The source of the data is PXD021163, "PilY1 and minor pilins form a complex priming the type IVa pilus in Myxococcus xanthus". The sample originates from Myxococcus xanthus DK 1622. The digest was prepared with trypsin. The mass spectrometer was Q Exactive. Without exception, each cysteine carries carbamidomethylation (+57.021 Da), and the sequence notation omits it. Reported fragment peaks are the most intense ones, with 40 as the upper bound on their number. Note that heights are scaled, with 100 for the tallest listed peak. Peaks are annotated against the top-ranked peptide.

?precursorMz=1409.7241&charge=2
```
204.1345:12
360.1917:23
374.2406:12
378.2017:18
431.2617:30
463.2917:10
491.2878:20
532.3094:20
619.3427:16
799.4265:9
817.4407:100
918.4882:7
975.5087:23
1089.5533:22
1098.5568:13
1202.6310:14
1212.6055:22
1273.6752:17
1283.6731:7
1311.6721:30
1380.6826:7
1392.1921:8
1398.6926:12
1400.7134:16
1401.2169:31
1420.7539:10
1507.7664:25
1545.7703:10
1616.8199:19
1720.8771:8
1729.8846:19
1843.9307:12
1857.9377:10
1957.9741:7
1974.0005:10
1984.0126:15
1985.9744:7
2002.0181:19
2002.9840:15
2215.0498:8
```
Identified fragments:
y(2)	204.1345
y(4)	374.2406
y(5)	431.2617
y(6)	532.3094
y(7)	619.3427
y(9)	817.4407
y(10)	918.4882
y(11)	975.5087
y(12)	1089.5533
y(13)	1202.6310
y(14)	1273.6752
y(15)	1420.7539
y(16)	1507.7664
y(18)	1720.8771
y(19)	1857.9377
y(22)	2215.0498
b(3)	378.2017
b(4)	491.2878
b(9)	1098.5568
b(10)	1212.6055
b(11)	1311.6721
b(12)	1398.6926
b(13)	1545.7703
b(14)	1616.8199
b(15)	1729.8846
b(16)	1843.9307
b(18)	2002.0181
y(9)-H2O	799.4265
b(3)-H2O	360.1917
b(12)-H2O	1380.6826
b(18)-H2O	1984.0126
a(4)	463.2917
a(11)	1283.6731
a(18)	1974.0005
prec-H2O++	1400.7134
prec-NH3++	1401.2169
Call: LTYLINQDHNVSFALNGTPTSTGGLGK
ID confidence: 99%
Alternative assignments: none
Backbone bonds with an ion: 19 of 26